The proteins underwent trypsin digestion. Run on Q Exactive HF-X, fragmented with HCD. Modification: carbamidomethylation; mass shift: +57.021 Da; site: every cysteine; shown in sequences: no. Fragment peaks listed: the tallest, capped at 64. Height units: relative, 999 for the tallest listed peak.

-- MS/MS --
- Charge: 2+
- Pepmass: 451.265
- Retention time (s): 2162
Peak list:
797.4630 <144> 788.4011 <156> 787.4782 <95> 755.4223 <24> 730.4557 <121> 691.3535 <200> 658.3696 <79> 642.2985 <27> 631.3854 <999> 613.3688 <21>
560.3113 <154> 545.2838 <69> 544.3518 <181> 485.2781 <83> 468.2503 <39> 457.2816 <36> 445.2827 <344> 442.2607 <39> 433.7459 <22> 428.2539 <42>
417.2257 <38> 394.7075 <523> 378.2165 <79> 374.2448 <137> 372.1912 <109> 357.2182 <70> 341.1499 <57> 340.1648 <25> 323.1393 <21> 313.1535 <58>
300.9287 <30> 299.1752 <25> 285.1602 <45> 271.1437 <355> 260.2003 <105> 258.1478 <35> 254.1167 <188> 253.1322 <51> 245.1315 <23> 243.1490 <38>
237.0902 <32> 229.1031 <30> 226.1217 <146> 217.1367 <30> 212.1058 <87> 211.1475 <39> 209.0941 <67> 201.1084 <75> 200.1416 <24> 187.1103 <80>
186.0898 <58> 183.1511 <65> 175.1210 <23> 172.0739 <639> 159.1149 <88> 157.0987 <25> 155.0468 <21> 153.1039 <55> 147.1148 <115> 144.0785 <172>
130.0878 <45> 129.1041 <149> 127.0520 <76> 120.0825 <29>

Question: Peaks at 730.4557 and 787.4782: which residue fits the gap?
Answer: They sit 57.0225 apart, and that matches glycine (G) (residue mass 57.0215).

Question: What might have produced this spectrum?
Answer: NGVSVANLK
ID confidence: near certain, 99%

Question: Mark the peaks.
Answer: y1-H2O 129.1041 | y1-NH3 130.0878 | a2 144.0785 | y1 147.1148 | b2-NH3 155.0468 | internal GV 157.0987 | internal VS-CO 159.1149 | b2 172.0739 | internal AN 186.0898 | internal VS 187.1103 | a3 243.1490 | b3-H2O 253.1322 | b3-NH3 254.1167 | internal SVA 258.1478 | y2 260.2003 | b3 271.1437 | internal VAN 285.1602 | internal ANL 299.1752 | b4-H2O 340.1648 | b4-NH3 341.1499 | y3-NH3 357.2182 | internal SVAN 372.1912 | y3 374.2448 | y4-NH3 428.2539 | p-H2O²⁺ 442.2607 | y4 445.2827 | y5 544.3518 | y6-H2O 613.3688 | y6 631.3854 | y7 730.4557 | y8 787.4782